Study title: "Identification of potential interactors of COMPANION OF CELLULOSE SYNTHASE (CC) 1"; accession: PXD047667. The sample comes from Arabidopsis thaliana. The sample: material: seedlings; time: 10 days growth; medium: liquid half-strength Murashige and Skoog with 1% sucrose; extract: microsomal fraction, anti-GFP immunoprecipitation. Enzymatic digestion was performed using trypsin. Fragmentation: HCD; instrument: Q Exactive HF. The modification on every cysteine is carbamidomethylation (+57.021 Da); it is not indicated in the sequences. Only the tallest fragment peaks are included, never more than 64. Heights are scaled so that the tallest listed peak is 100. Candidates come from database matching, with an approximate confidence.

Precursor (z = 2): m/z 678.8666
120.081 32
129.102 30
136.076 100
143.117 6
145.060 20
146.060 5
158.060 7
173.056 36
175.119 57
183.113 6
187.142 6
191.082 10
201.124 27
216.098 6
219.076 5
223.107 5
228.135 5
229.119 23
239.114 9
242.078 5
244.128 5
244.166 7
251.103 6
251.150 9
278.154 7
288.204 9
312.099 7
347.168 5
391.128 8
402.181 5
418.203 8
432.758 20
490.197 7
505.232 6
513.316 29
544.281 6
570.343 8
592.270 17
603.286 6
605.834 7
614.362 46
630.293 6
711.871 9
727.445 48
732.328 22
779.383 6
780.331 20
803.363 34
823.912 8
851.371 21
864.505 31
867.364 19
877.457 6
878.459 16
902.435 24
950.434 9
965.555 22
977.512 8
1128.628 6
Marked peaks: [(175.119, "y1 +R"), (513.316, "y4 +PIQ"), (614.362, "y5 +T"), (727.445, "y6 +L"), (864.505, "y7 +H"), (432.758, "y7^2+"), (965.555, "y8 +T"), (1128.628, "y9 +Y"), (229.119, "b2 +DL"), (630.293, "b5 +YTH"), (201.124, "a2"), (239.114, "int. TH"), (251.150, "int. HL"), (402.181, "int. YTH"), (136.076, "Y immonium")]
Best match: DLYTHLTPIQR
Estimated confidence: firm
Modified residues: none
Chemical formula: C61H97N17O18
Calculated monoisotopic mass: 1355.7197 Da
Mass error: -0.8 ppm
Share of listed intensity explained: 47%
Bonds covered: 7 of 10
Precursor neutral mass: 1355.719 Da
Residues whose order the peaks leave open: D1-L2, P8-Q10